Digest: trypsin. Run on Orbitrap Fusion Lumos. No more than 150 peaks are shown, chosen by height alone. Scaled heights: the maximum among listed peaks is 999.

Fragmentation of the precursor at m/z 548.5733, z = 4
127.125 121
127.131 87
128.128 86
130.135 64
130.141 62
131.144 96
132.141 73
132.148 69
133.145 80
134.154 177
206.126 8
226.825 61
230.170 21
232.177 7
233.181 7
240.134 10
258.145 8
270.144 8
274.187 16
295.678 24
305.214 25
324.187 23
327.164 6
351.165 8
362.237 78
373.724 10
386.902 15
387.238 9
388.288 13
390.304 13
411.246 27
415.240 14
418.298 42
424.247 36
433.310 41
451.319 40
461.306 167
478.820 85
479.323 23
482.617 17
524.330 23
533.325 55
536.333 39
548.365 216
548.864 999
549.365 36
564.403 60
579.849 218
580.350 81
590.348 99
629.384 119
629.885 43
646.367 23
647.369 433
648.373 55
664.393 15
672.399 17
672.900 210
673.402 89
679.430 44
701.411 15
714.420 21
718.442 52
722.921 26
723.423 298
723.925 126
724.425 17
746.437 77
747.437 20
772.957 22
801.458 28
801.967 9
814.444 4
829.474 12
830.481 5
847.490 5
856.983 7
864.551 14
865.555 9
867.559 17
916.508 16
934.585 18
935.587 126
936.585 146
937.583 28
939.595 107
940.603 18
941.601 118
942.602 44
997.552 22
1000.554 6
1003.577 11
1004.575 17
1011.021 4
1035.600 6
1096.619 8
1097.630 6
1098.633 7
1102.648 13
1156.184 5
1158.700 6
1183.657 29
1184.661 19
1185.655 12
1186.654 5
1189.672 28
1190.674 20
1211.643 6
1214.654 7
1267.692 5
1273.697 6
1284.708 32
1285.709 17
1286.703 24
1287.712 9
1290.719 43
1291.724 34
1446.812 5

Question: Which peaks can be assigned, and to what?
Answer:
ion	m/z
y2+	274.187
y3+	411.246
y3++	206.126
y4+	524.330
y5++	478.820
y6++	536.333
y7+	1158.700
y7++	579.849
y7+++	386.902
y8++	629.384
y9++	672.900
y10++	723.423
y10+++	482.617
y11++	772.957
b1+	362.237
b2+	461.306
b3+	590.348
b4+	647.369
b5+	746.437
b6+	847.490
y10-H2O++	714.420
y13-H2O++	856.983
b6-H2O+	829.474
b7-H2O+	916.508
a2+	433.310
a5+	718.442
internal-GVT-H2O	240.134
internal-GVT	258.145
tag ion	305.214
tag reporter	127.125
tag reporter	127.131
tag reporter	128.128
tag reporter	130.135
tag reporter	130.141
tag reporter	131.144
tag reporter	132.141
tag reporter	132.148
tag reporter	133.145
tag reporter	134.154
y7+++ isotope	387.238
y5++ isotope	479.323
y7++ isotope	580.350
y8++ isotope	629.885
b4+ isotope	648.373
y9++ isotope	673.402
y10++ isotope	723.925
y10++ 2nd isotope	724.425
b5+ isotope	747.437
b6-H2O+ isotope	830.481

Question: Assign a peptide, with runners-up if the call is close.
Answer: [+304.2071]-GVEGVTSVSDK[+304.2071]LHVR - 0.99

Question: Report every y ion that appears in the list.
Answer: y2, y3, y4, y5, y6, y7, y8, y9, y10 and y11.